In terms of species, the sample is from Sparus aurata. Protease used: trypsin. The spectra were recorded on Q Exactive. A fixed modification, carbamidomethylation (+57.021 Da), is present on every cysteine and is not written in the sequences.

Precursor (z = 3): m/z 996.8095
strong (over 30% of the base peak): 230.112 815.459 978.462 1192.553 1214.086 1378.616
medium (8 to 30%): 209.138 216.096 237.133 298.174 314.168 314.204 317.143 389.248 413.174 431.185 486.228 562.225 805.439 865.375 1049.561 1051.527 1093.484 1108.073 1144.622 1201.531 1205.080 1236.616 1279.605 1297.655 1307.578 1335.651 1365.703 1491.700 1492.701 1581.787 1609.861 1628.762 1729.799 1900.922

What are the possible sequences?
TQSNMPTSLEGLTHLADVDLSCNDLTR
Conf.: 99%
Runners-up: n/a

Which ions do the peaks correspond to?
  216.10 internal QS
  230.11 b2
  317.14 b3
  389.25 y3
  413.17 b4-H2O
  431.19 b4
  562.23 b5
  865.38 y7
  978.46 y8
  1093.48 y9
  1192.55 y10
  1205.08 y22-H2O 2+
  1214.09 y22 2+
  1279.61 y23 2+
  1307.58 y11
  1378.62 y12
  1491.70 y13
  1492.70 y13 iso1
  1628.76 y14
  1729.80 y15

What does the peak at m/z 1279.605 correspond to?
That peak, m/z 1279.605, is y23 2+: the last 23 residues (MPTSLEGLTHLADVDLSCNDLTR), charge 2+.

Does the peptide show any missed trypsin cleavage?
Missed sites: 0.